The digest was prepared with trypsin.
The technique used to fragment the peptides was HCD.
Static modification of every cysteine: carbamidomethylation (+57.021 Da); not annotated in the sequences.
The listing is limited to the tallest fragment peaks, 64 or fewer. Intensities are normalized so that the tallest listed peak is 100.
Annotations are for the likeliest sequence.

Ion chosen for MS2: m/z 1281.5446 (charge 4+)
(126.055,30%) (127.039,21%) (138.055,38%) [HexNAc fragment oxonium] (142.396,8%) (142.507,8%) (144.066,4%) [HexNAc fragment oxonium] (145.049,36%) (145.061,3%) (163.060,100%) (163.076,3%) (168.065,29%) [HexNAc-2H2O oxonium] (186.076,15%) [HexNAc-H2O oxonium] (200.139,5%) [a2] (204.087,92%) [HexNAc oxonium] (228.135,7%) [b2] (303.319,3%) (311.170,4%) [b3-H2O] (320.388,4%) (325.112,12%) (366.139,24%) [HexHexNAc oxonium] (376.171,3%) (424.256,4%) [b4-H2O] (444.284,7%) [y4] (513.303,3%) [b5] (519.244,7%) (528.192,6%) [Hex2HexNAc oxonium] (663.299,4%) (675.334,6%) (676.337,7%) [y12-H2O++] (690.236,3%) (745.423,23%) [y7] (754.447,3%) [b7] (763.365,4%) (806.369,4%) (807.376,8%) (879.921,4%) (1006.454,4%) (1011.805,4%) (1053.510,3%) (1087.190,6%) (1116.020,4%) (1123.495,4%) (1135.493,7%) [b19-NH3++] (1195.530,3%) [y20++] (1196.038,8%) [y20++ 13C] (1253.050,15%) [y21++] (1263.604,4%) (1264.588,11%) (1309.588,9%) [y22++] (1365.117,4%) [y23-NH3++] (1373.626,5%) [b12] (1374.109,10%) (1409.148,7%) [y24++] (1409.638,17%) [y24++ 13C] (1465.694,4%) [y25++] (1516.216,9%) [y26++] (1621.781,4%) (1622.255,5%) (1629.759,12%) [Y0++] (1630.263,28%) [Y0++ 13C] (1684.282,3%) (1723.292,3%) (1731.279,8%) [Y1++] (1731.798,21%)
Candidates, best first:
* N(HexNAc2Hex9)ITLAQIDCTENQDLCMEHNIPGFPSLK | 90%
Modifications: an N-glycan of composition HexNAc2Hex9 on N1 | Precursor error: -0.1 ppm | Matched intensity: 53% | Order taken from the database: N1-I2, C9-N12, Q13-I21, P22-F24, P25-K28